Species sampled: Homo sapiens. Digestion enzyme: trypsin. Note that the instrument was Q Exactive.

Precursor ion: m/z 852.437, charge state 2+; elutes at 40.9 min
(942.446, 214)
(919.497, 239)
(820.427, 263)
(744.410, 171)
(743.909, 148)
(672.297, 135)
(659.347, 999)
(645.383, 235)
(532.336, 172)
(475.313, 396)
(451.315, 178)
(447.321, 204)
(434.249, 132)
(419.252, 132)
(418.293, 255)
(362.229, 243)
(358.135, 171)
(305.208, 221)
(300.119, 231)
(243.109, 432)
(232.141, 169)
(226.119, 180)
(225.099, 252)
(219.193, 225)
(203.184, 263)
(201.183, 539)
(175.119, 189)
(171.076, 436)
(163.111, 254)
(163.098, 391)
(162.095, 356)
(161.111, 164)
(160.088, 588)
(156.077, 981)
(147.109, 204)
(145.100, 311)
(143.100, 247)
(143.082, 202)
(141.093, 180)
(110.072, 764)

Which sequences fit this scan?
[+304.2054]-LNC[+57.0215]QVIGASVDSH (99%)

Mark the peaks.
| m/z | ion |
|---|---|
| 110.07 | imm(H) |
| 156.08 | y1 |
| 225.10 | y2-H2O |
| 243.11 | y2 |
| 358.14 | y3 |
| 418.29 | b1 |
| 532.34 | b2 |
| 672.30 | y7 |
| 820.43 | b4 |
| 919.50 | b5 |

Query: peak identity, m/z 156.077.
m/z 156.077: y1, the last residue (H), charge 1+.

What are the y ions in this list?
y1, y2, y3 and y7.

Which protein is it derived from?
Peroxiredoxin-1 (PRDX1, Q06830), residues 69 to 81.

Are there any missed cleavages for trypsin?
Count: 0.